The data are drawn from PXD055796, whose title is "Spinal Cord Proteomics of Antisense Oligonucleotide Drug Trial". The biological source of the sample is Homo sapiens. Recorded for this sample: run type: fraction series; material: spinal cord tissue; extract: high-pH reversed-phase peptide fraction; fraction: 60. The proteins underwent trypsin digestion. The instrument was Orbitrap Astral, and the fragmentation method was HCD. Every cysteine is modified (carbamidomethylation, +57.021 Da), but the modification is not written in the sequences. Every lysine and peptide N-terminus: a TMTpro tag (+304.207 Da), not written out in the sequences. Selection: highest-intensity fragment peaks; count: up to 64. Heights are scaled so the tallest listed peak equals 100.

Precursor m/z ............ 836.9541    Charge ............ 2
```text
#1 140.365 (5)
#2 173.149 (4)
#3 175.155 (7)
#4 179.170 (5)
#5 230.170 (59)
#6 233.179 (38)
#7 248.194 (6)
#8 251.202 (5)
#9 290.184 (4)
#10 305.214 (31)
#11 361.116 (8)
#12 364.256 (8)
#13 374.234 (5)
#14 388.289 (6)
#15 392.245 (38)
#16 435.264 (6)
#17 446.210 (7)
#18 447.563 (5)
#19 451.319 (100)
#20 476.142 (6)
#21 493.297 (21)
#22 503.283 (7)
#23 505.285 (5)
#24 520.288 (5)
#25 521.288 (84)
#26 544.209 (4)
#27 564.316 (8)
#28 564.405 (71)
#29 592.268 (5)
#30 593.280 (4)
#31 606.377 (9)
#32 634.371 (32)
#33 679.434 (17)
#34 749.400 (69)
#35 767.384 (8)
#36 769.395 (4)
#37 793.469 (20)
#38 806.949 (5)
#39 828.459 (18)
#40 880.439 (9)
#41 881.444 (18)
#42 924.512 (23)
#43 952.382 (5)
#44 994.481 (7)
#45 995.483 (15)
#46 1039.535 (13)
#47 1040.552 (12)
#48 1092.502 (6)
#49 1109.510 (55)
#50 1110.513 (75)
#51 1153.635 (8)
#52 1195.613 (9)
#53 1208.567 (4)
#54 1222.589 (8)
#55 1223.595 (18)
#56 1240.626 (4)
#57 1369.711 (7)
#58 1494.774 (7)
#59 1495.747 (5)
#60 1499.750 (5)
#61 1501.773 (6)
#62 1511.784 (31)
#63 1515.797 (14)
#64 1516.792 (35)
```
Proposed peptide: SEIDMNDIK
Estimated probability: 0.99
Modified residues: only the fixed ones | Molecular formula: C59[13C]14H123N13[15N]4O24S | Calculated monoisotopic mass: 1671.8999 Da | Matched intensity: 61% | Bonds covered: 8 of 8 | From protein: Annexin A1 (ANXA1, P04083) | Location: 304-312 | Species: Homo sapiens | Precursor neutral mass: 1671.894 Da
Identified fragments: 451.319 y1, 564.405 y2, 679.434 y3, 793.469 y4, 924.512 y5, 1039.535 y6, 392.245 b1, 521.288 b2, 634.371 b3, 749.400 b4, 880.439 b5, 994.481 b6, 1109.510 b7, 1222.589 b8, 503.283 b2-H2O, 493.297 a2, 606.377 a3, 361.116 internal DMN, 476.142 internal DMND, 305.214 intact tag, 1110.513 b7 M+1